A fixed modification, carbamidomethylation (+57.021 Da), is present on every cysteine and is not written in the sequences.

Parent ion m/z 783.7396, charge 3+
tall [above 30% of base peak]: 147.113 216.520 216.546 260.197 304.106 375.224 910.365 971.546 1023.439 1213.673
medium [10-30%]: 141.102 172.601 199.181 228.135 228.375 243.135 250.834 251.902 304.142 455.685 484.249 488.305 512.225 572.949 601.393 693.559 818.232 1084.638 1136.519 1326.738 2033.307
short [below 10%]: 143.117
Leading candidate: NGGHETDAQILELNQQLLDLK (prob. 99%)
Theoretical neutral mass: 2348.1972 Da
Precursor error: -0.1 ppm
Explained intensity: 62%
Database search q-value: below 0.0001
Protein match: Microtubule-associated protein RP/EB family member 3 (MAPRE3, A0AAF6DLX7)
Taxon: Bos taurus
Residues whose order the peaks leave open: N1-Q9, N14-Q16
Explained peaks: {"y1": 147.113, "int LN": 228.135, "int LE": 243.135, "y2": 260.197, "y3": 375.224, "b9++": 455.685, "int LNQQ": 484.249, "y4": 488.305, "b10++": 512.225, "y5": 601.393, "b9": 910.365, "y8": 971.546, "b10": 1023.439, "y9": 1084.638, "b11": 1136.519, "y10": 1213.673, "y11": 1326.738}

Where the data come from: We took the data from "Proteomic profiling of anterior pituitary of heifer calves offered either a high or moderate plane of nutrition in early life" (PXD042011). The sample was obtained from Bos taurus. Recorded for this sample: material: anterior pituitary; time: 21 weeks of age. Protease for the digest: trypsin. Instrument = Q Exactive HF; fragmentation = HCD.